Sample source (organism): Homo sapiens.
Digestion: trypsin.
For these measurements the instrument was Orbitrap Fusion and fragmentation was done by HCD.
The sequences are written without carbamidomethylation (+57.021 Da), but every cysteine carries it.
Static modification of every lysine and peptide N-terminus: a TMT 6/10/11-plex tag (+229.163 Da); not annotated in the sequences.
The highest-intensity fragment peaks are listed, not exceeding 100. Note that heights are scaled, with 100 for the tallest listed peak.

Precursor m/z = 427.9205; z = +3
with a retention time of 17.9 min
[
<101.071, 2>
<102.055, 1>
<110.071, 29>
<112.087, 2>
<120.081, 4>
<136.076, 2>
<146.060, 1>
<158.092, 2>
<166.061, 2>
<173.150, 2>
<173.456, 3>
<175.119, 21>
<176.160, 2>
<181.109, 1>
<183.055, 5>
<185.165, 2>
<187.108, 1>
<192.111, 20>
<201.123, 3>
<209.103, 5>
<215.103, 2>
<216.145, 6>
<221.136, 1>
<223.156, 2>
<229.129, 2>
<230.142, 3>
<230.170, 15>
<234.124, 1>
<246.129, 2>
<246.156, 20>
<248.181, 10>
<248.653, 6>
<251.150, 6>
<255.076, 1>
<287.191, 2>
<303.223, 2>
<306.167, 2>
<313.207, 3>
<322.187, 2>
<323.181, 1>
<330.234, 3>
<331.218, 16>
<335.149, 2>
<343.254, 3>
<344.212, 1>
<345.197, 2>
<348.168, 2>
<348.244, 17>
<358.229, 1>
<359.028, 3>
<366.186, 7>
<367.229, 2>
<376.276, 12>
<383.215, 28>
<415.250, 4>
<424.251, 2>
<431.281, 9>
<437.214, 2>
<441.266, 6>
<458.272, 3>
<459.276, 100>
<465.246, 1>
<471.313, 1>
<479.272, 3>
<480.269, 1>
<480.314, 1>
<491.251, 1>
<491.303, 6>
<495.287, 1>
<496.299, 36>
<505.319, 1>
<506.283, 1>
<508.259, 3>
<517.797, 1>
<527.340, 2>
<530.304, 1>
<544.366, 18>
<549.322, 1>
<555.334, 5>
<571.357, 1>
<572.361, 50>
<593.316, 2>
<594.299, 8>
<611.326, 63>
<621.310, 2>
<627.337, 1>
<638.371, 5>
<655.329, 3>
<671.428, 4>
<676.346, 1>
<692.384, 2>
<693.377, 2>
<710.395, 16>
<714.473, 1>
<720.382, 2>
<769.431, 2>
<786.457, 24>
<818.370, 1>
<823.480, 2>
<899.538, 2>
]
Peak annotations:
175.119: y1
246.156: y2
383.215: y3
192.111: y3^2
496.299: y4
248.653: y4^2
611.326: y5
306.167: y5^2
710.395: y6
823.480: y7
331.218: b1
459.276: b2
572.361: b3
671.428: b4
786.457: b5
899.538: b6
158.092: y1-NH3
229.129: y2-NH3
366.186: y3-NH3
479.272: y4-NH3
593.316: y5-H2O
594.299: y5-NH3
692.384: y6-H2O
441.266: b2-H2O
555.334: b3-NH3
769.431: b5-NH3
303.223: a1
431.281: a2
544.366: a3
181.109: int HA-CO
187.108: int VD-CO
209.103: int HA
215.103: int VD
223.156: int LH-CO
251.150: int LH
322.187: int LHA
437.214: int DLHA
465.246: int VDLH
101.071: Imm-Q
110.071: Imm-H
112.087: Imm-R-NH3
230.170: whole tag
Rank 1: TQLVDLHAR, 99%
Mods: only the fixed ones
Chemical formula: C53[13C]4H97N16[15N]O16
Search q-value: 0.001
From protein: Phospholipid hydroperoxide glutathione peroxidase GPX4 (GPX4, P36969)
Termini: one end was not made by the enzyme
Order not shown by the fragments: none